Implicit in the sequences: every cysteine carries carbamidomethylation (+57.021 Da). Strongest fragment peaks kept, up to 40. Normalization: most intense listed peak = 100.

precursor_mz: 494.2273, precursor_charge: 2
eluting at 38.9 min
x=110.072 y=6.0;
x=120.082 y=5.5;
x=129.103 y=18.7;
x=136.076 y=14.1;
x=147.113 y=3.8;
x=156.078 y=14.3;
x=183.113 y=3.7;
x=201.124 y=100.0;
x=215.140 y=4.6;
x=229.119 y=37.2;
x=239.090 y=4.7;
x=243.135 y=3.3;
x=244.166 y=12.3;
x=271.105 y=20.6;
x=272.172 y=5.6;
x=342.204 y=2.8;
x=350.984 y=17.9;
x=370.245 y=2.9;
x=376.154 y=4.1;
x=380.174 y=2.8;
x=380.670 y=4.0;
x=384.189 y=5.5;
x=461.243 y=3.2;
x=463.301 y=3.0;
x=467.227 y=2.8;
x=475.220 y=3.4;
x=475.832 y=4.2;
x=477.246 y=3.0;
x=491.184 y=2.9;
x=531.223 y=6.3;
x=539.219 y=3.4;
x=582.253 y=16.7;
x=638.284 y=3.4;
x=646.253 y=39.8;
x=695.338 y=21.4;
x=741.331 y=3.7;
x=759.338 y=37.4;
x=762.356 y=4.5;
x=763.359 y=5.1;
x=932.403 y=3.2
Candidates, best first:
  DLLDM(+15.99)IDH	0.99
Precursor error: +2.2 ppm
Intensity explained: 70%
Backbone bonds with an ion: 6 of 7
From protein: Uncharacterized protein C3orf62 (C3orf62, Q6ZUJ4)
Organism: Homo sapiens
Precursor neutral mass: 986.440 Da
What each peak is: 156.078 (y1); 271.105 (y2); 384.189 (y3); 531.223 (y4); 646.253 (y5); 759.338 (y6); 380.174 (y6^2); 229.119 (b2); 342.204 (b3); 467.227 (y4-CH4SO); 582.253 (y5-CH4SO); 695.338 (y6-CH4SO); 741.331 (y6-H2O); 201.124 (a2); 376.154 (int(LDM(+15.99))); 491.184 (int(DM(+15.99)ID)); 110.072 (imm H)

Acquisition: The sample was taken from Homo sapiens. Fragmented using HCD.